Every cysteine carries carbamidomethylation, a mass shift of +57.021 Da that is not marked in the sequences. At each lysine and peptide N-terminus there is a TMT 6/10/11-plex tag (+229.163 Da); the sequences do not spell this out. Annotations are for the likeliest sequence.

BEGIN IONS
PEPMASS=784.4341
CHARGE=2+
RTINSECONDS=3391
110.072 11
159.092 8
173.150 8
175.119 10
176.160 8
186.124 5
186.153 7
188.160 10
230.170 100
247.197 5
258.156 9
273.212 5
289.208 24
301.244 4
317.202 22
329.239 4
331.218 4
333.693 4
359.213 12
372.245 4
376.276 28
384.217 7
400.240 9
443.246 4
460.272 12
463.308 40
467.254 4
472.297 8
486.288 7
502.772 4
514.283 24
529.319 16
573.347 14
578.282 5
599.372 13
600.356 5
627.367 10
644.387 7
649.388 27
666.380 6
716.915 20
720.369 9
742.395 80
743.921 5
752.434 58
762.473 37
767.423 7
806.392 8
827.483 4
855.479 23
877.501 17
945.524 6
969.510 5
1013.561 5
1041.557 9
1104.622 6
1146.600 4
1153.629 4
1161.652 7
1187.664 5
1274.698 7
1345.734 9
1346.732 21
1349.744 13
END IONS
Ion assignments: 376.28 is y1, 463.31 is y2, 649.39 is y3, 762.47 is y4, 877.50 is y5, 1104.62 is y7, 317.20 is b1, 578.28 is b3, 806.39 is b5, 1187.66 is y8-CH4SO, 400.24 is b2-CH4SO, 514.28 is b3-CH4SO, 627.37 is b4-CH4SO, 742.40 is b5-CH4SO, 855.48 is b6-CH4SO, 1041.56 is b7-CH4SO, 289.21 is a1, 752.43 is parent-CH4SO(2+), 159.09 is immonium W, 230.17 is cleaved tag
Call: SM(+15.99)NIDLWSK
Match confidence: 99%
Calculated monoisotopic mass: 1566.8482 Da
Explained intensity: 61%
Backbone bonds with an ion: 8 of 8
Protein: Leucine-rich PPR motif-containing protein, mitochondrial (Lrpprc, Q6PB66)
Location: 550-558
Organism: Mus musculus
Precursor neutral mass: 1566.854 Da

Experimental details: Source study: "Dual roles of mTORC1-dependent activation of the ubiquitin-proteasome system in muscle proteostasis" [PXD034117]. The analysed material came from Mus musculus. Protease used: trypsin. Instrument = Q Exactive HF.